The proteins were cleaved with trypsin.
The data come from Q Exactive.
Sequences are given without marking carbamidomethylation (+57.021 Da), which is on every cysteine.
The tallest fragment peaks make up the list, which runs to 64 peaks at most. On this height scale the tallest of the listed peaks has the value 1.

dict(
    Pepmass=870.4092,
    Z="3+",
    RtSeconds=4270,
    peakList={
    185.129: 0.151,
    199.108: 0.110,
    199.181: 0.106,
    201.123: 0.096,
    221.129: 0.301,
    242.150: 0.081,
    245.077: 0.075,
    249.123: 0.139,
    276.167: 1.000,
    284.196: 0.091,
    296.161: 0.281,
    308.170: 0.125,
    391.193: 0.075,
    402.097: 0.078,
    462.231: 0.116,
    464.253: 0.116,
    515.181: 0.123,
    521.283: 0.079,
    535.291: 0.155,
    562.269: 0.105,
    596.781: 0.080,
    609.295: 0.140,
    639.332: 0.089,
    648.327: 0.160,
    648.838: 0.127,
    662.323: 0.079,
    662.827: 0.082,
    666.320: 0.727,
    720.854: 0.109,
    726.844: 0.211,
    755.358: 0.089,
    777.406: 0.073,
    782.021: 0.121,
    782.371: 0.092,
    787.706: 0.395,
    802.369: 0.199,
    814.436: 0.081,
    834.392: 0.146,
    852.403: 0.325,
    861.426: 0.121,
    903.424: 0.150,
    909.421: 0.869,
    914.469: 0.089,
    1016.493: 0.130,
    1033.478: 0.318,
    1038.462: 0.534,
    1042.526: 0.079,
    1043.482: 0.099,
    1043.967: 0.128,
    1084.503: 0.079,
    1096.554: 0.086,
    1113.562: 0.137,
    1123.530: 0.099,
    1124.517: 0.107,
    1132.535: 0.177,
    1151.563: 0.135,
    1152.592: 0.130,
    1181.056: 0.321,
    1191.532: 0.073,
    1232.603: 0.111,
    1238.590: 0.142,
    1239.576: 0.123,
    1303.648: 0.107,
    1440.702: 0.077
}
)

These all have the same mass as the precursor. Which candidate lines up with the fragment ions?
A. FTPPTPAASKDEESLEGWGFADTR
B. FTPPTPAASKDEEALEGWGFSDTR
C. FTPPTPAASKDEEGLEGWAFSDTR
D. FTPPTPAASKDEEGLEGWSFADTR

Result: A, FTPPTPAASKDEESLEGWGFADTR. Counting the matched b and y ions gives 15 for A, 8 for B, 8 for C and 10 for D.

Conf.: 99%
Explained peaks:
- 199.11: internal TP
- 201.12: internal SL
- 221.13: a2
- 245.08: internal DE
- 249.12: b2
- 276.17: y2
- 296.16: internal TPP
- 391.19: y3
- 462.23: y4
- 464.25: internal PPTPA
- 535.29: internal PPTPAA
- 609.30: y5
- 666.32: y6
- 755.36: y21 3+
- 787.71: y22 3+
- 834.39: y7-H2O
- 852.40: y7
- 909.42: y8
- 1033.48: y19 2+
- 1038.46: y9
- 1113.56: b11
- 1123.53: y21-H2O 2+
- 1132.54: y21 2+
- 1151.56: y10
- 1181.06: y22 2+
- 1238.59: y11
Likely interfering peptide: VAHAAAPDLLVLHAGVTQEDLDVTR, charge 3, m/z 871.13; its peaks: b3 308.17, b6 521.28, y12 1303.65, y13 1440.70